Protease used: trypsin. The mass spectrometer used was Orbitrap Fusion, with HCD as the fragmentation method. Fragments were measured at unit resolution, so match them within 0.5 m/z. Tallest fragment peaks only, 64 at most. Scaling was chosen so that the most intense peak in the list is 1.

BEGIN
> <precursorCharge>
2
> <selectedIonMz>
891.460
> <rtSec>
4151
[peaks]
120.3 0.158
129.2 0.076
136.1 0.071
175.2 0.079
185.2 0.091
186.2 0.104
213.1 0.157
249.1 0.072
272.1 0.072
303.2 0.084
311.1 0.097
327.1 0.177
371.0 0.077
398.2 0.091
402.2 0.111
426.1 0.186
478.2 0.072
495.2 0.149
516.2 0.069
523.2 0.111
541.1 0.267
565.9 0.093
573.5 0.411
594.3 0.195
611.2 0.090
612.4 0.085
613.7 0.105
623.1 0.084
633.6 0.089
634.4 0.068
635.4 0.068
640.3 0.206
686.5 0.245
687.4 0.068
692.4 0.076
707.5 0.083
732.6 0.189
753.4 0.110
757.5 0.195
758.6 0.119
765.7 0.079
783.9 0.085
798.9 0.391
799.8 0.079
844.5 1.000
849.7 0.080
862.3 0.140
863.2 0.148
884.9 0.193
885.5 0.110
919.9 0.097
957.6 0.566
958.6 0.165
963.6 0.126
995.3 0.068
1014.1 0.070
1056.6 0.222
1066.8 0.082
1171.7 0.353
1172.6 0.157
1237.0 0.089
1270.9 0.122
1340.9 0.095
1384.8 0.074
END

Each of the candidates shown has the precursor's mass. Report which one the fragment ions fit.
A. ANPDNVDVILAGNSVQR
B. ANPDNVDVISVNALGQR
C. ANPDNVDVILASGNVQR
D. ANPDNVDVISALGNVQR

Option D, ANPDNVDVISALGNVQR. Counting the matched b and y ions gives 14 for A, 14 for B, 16 for C and 18 for D.

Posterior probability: 0.99
Peak annotations: 175.2 y1; 186.2 b2; 303.2 y2; 398.2 b4; 402.2 y3; 495.2 b5-NH3; 516.2 y4; 573.5 y5; 594.3 b6-NH3; 611.2 b6; 686.5 y6; 687.4 y6 13C; 757.5 y7; 758.6 y7 13C; 798.9 y15++; 844.5 y8; 957.6 y9; 958.6 y9 13C; 1056.6 y10; 1171.7 y11; 1172.6 y11 13C; 1270.9 y12; 1384.8 y13